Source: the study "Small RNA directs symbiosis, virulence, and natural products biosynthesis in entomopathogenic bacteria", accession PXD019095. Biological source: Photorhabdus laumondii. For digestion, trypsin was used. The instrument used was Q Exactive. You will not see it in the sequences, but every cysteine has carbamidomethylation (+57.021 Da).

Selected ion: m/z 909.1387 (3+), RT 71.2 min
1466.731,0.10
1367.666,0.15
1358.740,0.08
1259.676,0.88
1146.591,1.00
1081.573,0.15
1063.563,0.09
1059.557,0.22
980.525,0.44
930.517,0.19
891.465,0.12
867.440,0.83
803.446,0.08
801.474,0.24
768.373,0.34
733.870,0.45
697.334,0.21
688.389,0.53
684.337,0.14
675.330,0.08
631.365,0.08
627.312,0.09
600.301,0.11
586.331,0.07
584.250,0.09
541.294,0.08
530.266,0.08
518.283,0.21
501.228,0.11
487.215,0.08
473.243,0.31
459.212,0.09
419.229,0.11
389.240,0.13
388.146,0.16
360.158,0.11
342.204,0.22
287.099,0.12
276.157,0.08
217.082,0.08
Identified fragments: 276.157 is y_2 +EK | 389.240 is y_3 +L | 518.283 is y_4 +E | 631.365 is y_5 +L | 688.389 is y_6 +G | 801.474 is y_7 +I | 930.517 is y_8 +E | 1059.557 is y_9 +E | 1146.591 is y_10 +S | 1259.676 is y_11 +I | 1358.740 is y_12 +V | 584.250 is b_5 | 697.334 is b_6 +I | 768.373 is b_7 +A | 867.440 is b_8 +V | 980.525 is b_9 +L | 1081.573 is b_10 +T | 541.294 is b_10^2+ | 627.312 is b_12^2+ +N[+0.9840]G | 1367.666 is b_13 +N | 684.337 is b_13^2+ | 1466.731 is b_14 +V | 733.870 is b_14^2+ | 803.446 is b_8-CH4SO | 1063.563 is b_10-H2O | 675.330 is b_13-H2O^2+ | 217.082 is internal TN[+0.9840] | 287.099 is internal N[+0.9840]GN | 388.146 is internal TN[+0.9840]GN | 459.212 is internal ISEE
Top candidate: AM[+15.9949]LHDIAVLTN[+0.9840]GNVISEEIGLELEK (90%)
Modifications: oxidation on M2 and deamidation on N11; Calculated mass: 2724.3892 Da; Error: +1.9 ppm; Intensity explained: 85%; Precursor neutral mass: 2724.394 Da; Residues whose order the peaks leave open: A1-D5, N11-G12, E24-K25